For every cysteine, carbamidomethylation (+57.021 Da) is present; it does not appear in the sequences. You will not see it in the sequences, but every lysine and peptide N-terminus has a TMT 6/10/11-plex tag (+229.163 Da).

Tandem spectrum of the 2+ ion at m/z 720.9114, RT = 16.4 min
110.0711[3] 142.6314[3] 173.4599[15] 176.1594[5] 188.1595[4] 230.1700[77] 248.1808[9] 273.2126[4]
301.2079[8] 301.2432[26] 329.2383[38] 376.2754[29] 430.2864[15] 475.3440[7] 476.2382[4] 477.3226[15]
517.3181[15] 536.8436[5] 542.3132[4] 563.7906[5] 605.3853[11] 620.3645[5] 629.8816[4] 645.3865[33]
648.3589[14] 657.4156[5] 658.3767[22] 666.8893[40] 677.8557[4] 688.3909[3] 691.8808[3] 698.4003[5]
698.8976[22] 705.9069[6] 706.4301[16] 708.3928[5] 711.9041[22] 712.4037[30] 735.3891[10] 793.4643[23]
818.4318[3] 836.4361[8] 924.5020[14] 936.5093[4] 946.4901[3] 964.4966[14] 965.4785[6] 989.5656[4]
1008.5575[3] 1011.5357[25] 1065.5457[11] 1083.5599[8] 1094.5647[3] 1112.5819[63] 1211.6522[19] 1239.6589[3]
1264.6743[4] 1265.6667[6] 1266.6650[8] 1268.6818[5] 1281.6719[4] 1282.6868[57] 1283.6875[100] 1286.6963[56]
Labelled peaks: {"y1": 376.2754, "y2": 477.3226, "y3": 605.3853, "y4": 706.4301, "y5": 793.4643, "y6": 924.5020, "y7": 1011.5357, "y8": 1112.5819, "b1": 329.2383, "b2": 430.2864, "b3": 517.3181, "b4": 648.3589, "b5": 735.3891, "b6": 836.4361, "b7": 964.4966, "b8": 1065.5457, "y8-H2O": 1094.5647, "b6-H2O": 818.4318, "b7-H2O": 946.4901, "a1": 301.2432, "a4": 620.3645, "precursor-H2O 2+": 711.9041, "precursor-NH3 2+": 712.4037, "tag ion": 230.1700}
Proposed sequence: VTSMSTQTK, 0.99
Modified residues: only the fixed ones; Molecular formula: C55[13C]8H111N13[15N]2O20S; Precursor mass error: +1.6 ppm; Intensity explained: 49%; Bond coverage: 8 of 8

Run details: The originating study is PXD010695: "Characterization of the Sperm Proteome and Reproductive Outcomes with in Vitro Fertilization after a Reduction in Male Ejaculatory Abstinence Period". The material is from Homo sapiens. Sample conditions: material: sperm from semen; clinical group: normal. Digest: trypsin. Precursors were fragmented using HCD; instrument: Orbitrap Fusion.